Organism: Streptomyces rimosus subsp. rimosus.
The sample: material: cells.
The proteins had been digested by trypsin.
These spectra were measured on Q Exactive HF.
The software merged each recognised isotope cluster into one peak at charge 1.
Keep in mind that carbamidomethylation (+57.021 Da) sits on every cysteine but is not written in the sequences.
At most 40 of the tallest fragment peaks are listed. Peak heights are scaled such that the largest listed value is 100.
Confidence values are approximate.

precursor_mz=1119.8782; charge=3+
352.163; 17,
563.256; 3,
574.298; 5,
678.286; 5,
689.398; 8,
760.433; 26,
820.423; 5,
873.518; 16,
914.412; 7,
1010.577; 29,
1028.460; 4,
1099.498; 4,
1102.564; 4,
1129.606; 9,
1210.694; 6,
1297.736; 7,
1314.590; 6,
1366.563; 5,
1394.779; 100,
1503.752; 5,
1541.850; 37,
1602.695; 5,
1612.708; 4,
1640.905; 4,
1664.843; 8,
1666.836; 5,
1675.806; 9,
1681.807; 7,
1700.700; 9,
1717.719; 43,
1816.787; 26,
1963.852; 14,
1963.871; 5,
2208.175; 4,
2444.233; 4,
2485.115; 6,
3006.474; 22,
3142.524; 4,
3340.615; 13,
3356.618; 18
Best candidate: DVHPNDHVNASQSSNDVFPSSIHIAATAAVTR, 0.99
Explained intensity: 80% | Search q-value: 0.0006 | From protein: Fumarate hydratase class II (fumC, A0ABY3YZL9) | Taxon: Streptomyces rimosus | Observed mass: 3356.613 Da | Order not fixed by the main ion series: D1-H3, P4-N5, H7-V8, S11-Q12, S13-N15, S21-I22, A26-R32
Assignments: 689.398 -> y7; 760.433 -> y8; 873.518 -> y9; 1010.577 -> y10; 1210.694 -> y12; 1297.736 -> y13; 1394.779 -> y14; 1541.850 -> y15; 1640.905 -> y16; 2444.233 -> y24; 3006.474 -> y29; 1503.752 -> y29^2; 352.163 -> b3; 563.256 -> b5; 678.286 -> b6; 914.412 -> b8; 1028.460 -> b9; 1099.498 -> b10; 1314.590 -> b12; 1602.695 -> b15; 1717.719 -> b16; 1816.787 -> b17; 1963.852 -> b18; 2485.115 -> b23; 1700.700 -> b16-NH3